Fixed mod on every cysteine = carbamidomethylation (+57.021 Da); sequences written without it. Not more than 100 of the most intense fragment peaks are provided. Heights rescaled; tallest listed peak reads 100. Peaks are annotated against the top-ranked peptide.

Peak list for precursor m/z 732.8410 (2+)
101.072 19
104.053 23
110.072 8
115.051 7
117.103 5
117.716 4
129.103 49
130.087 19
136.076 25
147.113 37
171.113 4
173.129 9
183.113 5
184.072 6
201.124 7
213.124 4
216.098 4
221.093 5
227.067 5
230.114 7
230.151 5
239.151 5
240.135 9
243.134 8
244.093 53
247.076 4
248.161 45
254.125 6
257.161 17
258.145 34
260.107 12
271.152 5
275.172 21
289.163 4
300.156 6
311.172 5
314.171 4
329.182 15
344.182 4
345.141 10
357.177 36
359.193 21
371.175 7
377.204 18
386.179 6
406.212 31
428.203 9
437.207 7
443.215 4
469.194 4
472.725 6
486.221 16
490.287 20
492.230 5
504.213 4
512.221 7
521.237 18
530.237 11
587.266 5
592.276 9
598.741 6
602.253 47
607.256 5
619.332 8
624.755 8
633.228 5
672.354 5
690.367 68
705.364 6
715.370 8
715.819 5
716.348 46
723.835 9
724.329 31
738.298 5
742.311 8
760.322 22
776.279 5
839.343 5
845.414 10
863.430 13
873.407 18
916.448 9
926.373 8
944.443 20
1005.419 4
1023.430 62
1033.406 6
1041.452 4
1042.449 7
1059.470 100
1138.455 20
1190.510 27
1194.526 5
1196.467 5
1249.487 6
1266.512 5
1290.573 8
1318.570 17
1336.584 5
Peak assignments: none made
Match: unidentified
Observed mass: 1463.667 Da

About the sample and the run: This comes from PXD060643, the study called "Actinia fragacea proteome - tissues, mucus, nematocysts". Species: Actinia fragacea. Experimental condition: extract: SDT buffer protein extract, trypsin digest. The digestion used trypsin. Acquisition: HCD on Q Exactive HF.